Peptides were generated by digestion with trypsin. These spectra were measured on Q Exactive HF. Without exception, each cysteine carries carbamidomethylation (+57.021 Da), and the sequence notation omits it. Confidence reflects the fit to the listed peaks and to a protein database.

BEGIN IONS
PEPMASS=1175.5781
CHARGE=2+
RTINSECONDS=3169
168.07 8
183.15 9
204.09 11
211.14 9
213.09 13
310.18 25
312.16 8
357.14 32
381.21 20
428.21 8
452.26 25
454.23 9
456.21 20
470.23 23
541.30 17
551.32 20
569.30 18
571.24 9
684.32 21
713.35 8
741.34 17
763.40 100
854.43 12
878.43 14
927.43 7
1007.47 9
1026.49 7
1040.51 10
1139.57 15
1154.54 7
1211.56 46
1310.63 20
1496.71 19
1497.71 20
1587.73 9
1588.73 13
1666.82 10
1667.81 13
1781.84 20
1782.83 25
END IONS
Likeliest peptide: LPSGDVN(+0.98)GLWVGFEDPDVAAYK, 98%
Modifications: deamidation on N7; Molecular formula: C108H156N24O35; Mass error: +10.7 ppm; Explained intensity: 94%; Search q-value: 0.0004; Order not shown by the fragments: L1-P2, S3-D5, P16-D17, Y21-K22
Peak labels: 183.15 is a2 | 211.14 is b2 | 213.09 is int DP | 310.18 is y2 | 312.16 is int PDV | 357.14 is int PSGD | 381.21 is y3 | 452.26 is y4 | 454.23 is int PDVAA | 456.21 is int PSGDV | 470.23 is b5 | 541.30 is a6 | 551.32 is y5 | 569.30 is b6 | 571.24 is int PSGDVN(+0.98) | 684.32 is b7 | 713.35 is a8 | 741.34 is b8 | 763.40 is y7 | 854.43 is b9 | 878.43 is y8 | 1007.47 is y9 | 1040.51 is b10 | 1139.57 is b11 | 1154.54 is y10 | 1211.56 is y11 | 1310.63 is y12 | 1496.71 is y13 | 1497.71 is y13 13C | 1587.73 is b15 | 1588.73 is b15 13C | 1666.82 is y15 | 1667.81 is y15 13C | 1781.84 is y16 | 1782.83 is y16 13C